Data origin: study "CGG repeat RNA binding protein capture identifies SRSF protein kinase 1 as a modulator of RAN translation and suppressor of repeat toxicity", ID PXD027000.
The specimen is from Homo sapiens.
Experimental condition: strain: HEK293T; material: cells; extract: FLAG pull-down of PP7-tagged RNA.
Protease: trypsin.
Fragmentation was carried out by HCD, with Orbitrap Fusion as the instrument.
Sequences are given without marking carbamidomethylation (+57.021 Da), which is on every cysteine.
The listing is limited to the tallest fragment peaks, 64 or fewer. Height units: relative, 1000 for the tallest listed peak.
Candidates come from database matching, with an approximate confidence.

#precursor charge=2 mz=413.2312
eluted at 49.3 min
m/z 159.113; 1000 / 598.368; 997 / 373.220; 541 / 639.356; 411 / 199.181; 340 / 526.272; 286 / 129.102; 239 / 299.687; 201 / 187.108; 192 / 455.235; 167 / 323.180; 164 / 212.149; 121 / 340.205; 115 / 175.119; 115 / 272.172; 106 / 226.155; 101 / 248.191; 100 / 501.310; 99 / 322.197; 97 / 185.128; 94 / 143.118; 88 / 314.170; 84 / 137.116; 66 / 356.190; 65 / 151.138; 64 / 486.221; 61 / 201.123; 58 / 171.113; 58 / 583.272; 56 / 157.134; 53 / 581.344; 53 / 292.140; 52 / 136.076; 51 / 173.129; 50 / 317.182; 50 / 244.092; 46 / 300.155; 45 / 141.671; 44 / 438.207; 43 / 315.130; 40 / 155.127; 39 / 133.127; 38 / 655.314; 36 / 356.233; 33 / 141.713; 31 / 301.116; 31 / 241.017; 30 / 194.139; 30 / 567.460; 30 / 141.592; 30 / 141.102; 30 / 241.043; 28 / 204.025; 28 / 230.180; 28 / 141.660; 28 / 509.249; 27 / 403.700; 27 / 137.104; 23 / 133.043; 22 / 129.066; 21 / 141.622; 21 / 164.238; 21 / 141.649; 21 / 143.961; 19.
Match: SVLADQGK[Label:13C(6)15N(2)]
P(correct): 0.99
Modifications: a heavy SILAC label on K8; Elemental formula: C28[13C]6H60N8[15N]2O13; Explained intensity: 39%; Bond coverage: 6 of 7; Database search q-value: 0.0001; Taxon: Homo sapiens
Peak annotations:
m/z 159.113; 1000 = a2 / 598.368; 997 = ? / 373.220; 541 = ? / 639.356; 411 = y6 / 199.181; 340 = ? / 526.272; 286 = y5 / 129.102; 239 = ? / 299.687; 201 = ? / 187.108; 192 = b2 / 455.235; 167 = y4 / 323.180; 164 = y3-NH3 / 212.149; 121 = y2 / 340.205; 115 = y3 / 175.119; 115 = ? / 272.172; 106 = ? / 226.155; 101 = ? / 248.191; 100 = ? / 501.310; 99 = ? / 322.197; 97 = y3-H2O / 185.128; 94 = ? / 143.118; 88 = ? / 314.170; 84 = ? / 137.116; 66 = y1-H2O / 356.190; 65 = ? / 151.138; 64 = ? / 486.221; 61 = ? / 201.123; 58 = ? / 171.113; 58 = ? / 583.272; 56 = ? / 157.134; 53 = ? / 581.344; 53 = ? / 292.140; 52 = ? / 136.076; 51 = ? / 173.129; 50 = ? / 317.182; 50 = ? / 244.092; 46 = ? / 300.155; 45 = int. LAD / 141.671; 44 = ? / 438.207; 43 = y4-NH3 / 315.130; 40 = int. ADQ / 155.127; 39 = y1 / 133.127; 38 = ? / 655.314; 36 = ? / 356.233; 33 = ? / 141.713; 31 = ? / 301.116; 31 = int. DQG / 241.017; 30 = ? / 194.139; 30 = y2-H2O / 567.460; 30 = ? / 141.592; 30 = ? / 141.102; 30 = ? / 241.043; 28 = ? / 204.025; 28 = ? / 230.180; 28 = ? / 141.660; 28 = ? / 509.249; 27 = y5-NH3 / 403.700; 27 = ? / 137.104; 23 = ? / 133.043; 22 = ? / 129.066; 21 = ? / 141.622; 21 = ? / 164.238; 21 = ? / 141.649; 21 = ? / 143.961; 19 = ?.